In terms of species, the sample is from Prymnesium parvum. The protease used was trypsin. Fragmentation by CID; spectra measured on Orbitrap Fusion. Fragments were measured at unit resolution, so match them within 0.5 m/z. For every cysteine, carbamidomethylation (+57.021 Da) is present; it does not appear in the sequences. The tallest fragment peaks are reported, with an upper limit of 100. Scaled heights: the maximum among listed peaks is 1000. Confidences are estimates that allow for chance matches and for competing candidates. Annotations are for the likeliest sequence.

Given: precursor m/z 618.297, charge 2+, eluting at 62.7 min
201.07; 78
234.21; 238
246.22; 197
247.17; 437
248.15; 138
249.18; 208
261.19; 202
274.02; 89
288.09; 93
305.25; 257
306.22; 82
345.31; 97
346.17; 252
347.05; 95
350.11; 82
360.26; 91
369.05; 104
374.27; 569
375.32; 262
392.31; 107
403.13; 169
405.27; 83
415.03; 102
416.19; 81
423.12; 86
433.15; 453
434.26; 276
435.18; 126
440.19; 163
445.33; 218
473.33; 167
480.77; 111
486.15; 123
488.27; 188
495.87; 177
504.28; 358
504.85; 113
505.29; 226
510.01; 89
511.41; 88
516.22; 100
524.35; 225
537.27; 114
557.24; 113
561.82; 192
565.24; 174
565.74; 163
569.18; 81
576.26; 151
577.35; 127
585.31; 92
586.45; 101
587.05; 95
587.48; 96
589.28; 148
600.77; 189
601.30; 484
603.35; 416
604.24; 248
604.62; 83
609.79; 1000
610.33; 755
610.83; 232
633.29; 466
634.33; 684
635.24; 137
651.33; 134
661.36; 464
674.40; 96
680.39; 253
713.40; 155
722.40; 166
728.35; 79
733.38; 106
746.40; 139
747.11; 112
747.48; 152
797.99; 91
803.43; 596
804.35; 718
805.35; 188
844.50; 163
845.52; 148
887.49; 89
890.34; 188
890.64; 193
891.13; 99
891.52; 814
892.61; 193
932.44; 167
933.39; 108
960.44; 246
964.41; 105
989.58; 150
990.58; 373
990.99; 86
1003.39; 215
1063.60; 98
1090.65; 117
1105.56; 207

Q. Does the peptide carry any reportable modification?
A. No.

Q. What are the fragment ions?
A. 234.21 y2, 305.25 y3, 504.28 y5, 633.29 y6, 746.40 y7, 803.43 y8, 989.58 y10, 247.17 b2, 346.17 b3, 433.15 b4, 603.35 b6, 728.35 y7-H2O, 585.31 b6-H2O, 609.79 precursor-H2O^2+

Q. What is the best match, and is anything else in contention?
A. MDVSGLEAQASK
Match confidence: 99%
Lower-ranked matches: nothing close

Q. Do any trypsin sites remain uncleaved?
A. Zero missed sites.